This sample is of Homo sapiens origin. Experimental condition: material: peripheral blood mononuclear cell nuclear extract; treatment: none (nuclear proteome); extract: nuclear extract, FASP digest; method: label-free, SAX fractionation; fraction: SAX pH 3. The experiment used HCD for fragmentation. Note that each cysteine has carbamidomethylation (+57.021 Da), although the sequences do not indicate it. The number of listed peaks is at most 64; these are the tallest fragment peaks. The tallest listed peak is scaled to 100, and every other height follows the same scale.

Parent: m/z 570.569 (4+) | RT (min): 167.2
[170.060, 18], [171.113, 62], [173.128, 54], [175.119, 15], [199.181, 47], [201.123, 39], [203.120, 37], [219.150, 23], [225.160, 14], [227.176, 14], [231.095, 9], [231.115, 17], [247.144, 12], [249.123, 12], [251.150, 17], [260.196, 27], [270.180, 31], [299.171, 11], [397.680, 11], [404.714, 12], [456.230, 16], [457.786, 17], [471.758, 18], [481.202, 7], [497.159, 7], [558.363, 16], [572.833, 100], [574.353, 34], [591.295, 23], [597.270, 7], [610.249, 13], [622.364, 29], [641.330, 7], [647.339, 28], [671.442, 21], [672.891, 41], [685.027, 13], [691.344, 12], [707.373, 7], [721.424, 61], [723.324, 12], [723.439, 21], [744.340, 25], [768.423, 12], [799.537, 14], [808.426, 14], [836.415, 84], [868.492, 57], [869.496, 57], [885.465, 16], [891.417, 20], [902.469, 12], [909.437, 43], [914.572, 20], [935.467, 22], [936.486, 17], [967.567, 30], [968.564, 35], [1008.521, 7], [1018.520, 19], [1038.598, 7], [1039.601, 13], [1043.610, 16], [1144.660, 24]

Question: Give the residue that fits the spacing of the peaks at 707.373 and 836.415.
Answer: A gap of 129.042 fits glutamate (E), residue mass 129.043.

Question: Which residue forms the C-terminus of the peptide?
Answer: K, lysine.

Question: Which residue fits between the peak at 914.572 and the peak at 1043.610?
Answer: The two peaks differ by 129.038; this matches glutamate (E), residue mass 129.043.

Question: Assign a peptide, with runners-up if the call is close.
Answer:
  LILHDDEVTVTEDKINALIK | near certain

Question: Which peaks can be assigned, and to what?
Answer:
ion	m/z
a2	199.181
b2	227.176
y2	260.196
int INA	299.171
y8^2	457.786
int LHDD	481.202
y5	558.363
y10^2	572.833
y11^2	622.364
y17^3	647.339
y6	671.442
y12^2	672.891
y18^3	685.027
b6	707.373
y7	799.537
a7	808.426
b7	836.415
y8	914.572
b8	935.467
b9-18	1018.520
y9	1043.610
y10	1144.660

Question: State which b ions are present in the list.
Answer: b2, b6, b7 and b8.

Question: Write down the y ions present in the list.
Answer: y2, y5, y6, y7, y8, y9, y10, y11, y12, y17 and y18.

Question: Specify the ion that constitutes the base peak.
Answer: m/z 572.833 is y10^2: the last 10 residues (TEDKINALIK), charge 2+.

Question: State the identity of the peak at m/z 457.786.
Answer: The peak at m/z 457.786 is the ion y8^2, which here means the last 8 residues (DKINALIK), charge 2+.